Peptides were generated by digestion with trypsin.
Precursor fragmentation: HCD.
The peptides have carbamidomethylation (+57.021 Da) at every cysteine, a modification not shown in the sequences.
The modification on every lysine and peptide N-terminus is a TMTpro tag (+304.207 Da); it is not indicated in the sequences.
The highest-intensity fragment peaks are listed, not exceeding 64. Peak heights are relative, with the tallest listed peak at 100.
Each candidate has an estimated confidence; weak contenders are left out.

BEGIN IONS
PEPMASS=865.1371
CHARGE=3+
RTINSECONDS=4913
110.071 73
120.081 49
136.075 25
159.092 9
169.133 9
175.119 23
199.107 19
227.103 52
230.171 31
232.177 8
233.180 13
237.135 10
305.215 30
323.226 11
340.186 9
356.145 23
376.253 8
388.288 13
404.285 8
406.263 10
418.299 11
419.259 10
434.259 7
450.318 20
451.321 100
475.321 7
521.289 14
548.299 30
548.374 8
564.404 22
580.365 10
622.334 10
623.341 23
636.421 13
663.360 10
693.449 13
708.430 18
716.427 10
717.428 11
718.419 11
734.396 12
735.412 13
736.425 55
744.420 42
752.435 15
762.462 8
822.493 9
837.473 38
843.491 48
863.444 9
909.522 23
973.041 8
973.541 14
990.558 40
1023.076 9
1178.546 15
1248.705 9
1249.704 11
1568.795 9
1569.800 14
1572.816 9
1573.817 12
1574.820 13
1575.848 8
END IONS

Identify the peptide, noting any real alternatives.
NEPVVFPEEPEISEELK
Confidence in the match: 99%

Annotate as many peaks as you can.
y1 (451.321), immonium F (120.081), b5 (843.491), b4 (744.420), b6 (990.558), b2 (548.299), tag ion (305.215), internal-PEE (356.145), y5 (909.522), y2 (564.404), b6-NH3 (973.541), y3 (693.449), y8 M+1 (1249.704), b1 (419.259), a4 (716.427), y4 (822.493), y8 (1248.705), internal-PEI (340.186)

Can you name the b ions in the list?
b1, b2, b4, b5 and b6.

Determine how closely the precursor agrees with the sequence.
The mass error is +2.9 ppm, as the calculated m/z is 865.1346.

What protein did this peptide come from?
Calcium/calmodulin-dependent protein kinase kinase 1 (CAMKK1, Q8N5S9), residues 367 to 383.

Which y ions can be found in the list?
y1, y2, y3, y4, y5 and y8.